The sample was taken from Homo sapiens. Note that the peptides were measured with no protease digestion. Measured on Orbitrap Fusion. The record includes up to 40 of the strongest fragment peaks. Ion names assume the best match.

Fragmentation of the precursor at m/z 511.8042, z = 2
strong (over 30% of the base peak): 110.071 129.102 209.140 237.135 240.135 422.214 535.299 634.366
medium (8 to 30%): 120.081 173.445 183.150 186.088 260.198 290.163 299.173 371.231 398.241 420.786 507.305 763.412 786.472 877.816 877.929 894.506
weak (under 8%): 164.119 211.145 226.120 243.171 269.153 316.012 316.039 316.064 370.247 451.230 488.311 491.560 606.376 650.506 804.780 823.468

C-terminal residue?
It is leucine or isoleucine (L/I).

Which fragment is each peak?
260.20 y2 +KL; 488.31 y4 +VE; 786.47 y7 +ANI; 237.14 b2 +HV; 422.21 b4 +AN; 535.30 b5 +I; 634.37 b6 +V; 763.41 b7 +E; 243.17 y2-NH3; 371.23 y3-H2O; 290.16 b3-H2O; 209.14 a2; 507.31 a5; 606.38 a6; 186.09 AN internal; 299.17 ANI internal; 398.24 VANI internal; 110.07 immonium H

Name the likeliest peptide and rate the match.
HVANIVEKL
ID confidence: very strong
Could also be: none

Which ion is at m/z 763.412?
m/z 763.412 is identified as b7, representing the first 7 residues (HVANIVE), charge 1+.